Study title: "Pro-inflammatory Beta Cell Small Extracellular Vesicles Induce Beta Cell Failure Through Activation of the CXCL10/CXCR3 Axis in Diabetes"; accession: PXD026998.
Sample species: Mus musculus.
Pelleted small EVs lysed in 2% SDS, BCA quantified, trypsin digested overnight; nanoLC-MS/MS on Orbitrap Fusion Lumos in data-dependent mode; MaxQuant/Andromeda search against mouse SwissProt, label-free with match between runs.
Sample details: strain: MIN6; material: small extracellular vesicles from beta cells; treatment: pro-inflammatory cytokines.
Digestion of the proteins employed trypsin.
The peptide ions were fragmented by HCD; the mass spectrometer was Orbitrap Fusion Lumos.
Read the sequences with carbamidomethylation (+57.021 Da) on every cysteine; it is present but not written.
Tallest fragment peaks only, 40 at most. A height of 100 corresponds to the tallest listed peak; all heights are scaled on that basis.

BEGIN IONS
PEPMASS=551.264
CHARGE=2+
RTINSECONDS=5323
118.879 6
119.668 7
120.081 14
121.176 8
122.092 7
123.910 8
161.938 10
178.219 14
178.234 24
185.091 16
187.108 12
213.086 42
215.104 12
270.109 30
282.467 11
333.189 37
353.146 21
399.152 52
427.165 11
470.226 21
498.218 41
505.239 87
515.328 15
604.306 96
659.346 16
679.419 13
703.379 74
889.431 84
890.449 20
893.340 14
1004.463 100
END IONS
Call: PDGEVVGDSAR
Confidence: almost certain
Modifications: none
Formula: C44H72N14O19
Monoisotopic mass: 1100.5098 Da
From protein: Alpha-2-macroglobulin (A2M, Q7SIH1)
Residues: 547-557
Protein's organism: Bos taurus
Peptide ends: one end was not made by the enzyme
Peak assignments: [(185.091, "a2"), (213.086, "b2"), (270.109, "b3"), (333.189, "y3"), (399.152, "b4"), (470.226, "a5"), (498.218, "b5"), (505.239, "y5"), (604.306, "y6"), (703.379, "y7"), (889.431, "y9"), (1004.463, "y10")]